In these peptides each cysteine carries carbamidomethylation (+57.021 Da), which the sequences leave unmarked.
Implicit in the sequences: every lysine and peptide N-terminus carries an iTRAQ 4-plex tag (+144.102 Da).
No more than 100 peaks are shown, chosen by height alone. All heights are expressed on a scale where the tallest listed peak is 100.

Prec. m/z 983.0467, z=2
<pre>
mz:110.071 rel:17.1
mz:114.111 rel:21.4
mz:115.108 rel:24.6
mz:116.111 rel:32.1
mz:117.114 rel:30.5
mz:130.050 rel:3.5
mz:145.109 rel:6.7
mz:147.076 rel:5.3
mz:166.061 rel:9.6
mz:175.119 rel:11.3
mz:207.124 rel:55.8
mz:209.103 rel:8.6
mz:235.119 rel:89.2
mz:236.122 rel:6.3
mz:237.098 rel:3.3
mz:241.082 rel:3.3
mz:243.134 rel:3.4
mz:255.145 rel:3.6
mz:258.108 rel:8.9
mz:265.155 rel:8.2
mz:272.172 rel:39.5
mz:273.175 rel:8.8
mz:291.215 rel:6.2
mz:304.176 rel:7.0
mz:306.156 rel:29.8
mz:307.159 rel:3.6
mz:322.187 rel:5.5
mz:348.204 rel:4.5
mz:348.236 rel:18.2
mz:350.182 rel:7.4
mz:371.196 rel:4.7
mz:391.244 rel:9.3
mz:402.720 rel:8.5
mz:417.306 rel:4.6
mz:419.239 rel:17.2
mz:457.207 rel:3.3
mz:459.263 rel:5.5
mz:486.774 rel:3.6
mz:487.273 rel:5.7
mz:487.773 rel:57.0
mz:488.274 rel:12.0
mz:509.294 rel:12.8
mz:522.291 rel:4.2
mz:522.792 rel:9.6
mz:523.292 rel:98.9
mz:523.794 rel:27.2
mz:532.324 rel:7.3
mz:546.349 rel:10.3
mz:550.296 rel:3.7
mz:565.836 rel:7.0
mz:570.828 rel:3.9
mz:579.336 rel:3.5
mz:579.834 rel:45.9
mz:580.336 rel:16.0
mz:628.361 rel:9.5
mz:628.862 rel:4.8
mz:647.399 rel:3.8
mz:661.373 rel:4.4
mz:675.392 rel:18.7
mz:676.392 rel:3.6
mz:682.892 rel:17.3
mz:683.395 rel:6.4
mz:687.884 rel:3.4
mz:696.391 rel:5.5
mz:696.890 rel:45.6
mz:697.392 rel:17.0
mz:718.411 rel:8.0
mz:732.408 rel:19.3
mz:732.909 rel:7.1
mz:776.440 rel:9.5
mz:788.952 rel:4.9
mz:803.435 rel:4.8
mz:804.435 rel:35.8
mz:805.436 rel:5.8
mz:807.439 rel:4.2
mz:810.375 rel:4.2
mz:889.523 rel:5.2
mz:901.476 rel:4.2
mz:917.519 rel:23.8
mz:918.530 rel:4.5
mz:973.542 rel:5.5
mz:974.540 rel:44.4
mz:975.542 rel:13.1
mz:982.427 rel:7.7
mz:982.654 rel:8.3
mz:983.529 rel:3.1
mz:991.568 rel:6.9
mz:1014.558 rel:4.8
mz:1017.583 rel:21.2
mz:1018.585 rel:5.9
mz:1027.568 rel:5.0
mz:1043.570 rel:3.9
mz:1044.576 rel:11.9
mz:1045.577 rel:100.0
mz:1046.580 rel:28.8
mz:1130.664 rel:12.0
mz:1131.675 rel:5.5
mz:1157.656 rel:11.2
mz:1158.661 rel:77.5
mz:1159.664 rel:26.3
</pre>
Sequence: KEEELGALPHAILEQ 99%
Mods: only the fixed ones
Chemical formula: C82[13C]6H145N21[15N]2O27
Calculated monoisotopic mass: 1964.0822 Da
Cleavages seen: 13 of 14
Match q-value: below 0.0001
Source protein: Solute carrier family 2, facilitated glucose transporter member 5 (Slc2a5, Q9WV38)
Location: 487-501
Observed mass: 1964.079 Da
Order taken from the database: L13-E14
Fragment ions:
147.08,y1
807.44,y7
417.31,b1
546.35,b2
675.39,b3
804.44,b4
917.52,b5
974.54,b6
1045.58,b7
523.29,b7^2
1158.66,b8
579.83,b8^2
628.36,b9^2
696.89,b10^2
732.41,b11^2
788.95,b12^2
130.05,y1-NH3
258.11,y2-H2O
371.20,y3-H2O
973.54,y9-H2O
487.27,y9-H2O^2
487.77,y9-NH3^2
1027.57,b7-H2O
570.83,b8-H2O^2
687.88,b10-H2O^2
647.40,a3
776.44,a4
889.52,a5
1017.58,a7
1130.66,a8
207.12,internal-PH-CO
209.10,internal-HA
235.12,internal-PH
243.13,internal-EL
306.16,internal-PHA
322.19,internal-HAI
348.20,internal-LPH
419.24,internal-ALPH
532.32,internal-PHAIL
110.07,immonium H
145.11,tag ion
114.11,reporter ion
115.11,reporter ion
116.11,reporter ion
117.11,reporter ion
236.12,internal-PH 13C
307.16,internal-PHA 13C
488.27,y9-NH3^2 13C
523.79,b7^2 13C
580.34,b8^2 13C
628.86,b9^2 13C
676.39,b3 13C
697.39,b10^2 13C
732.91,b11^2 13C
805.44,b4 13C
918.53,b5 13C
975.54,b6 13C
1018.59,a7 13C
1046.58,b7 13C
1131.68,a8 13C
1159.66,b8 13C

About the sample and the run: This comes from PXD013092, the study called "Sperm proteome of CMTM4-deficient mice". Origin (species): Mus musculus. Experimental condition: material: sperm; itraq mix: Cmtm4 knockout and wild type. Protease used: trypsin. The instrument in this experiment was Q Exactive.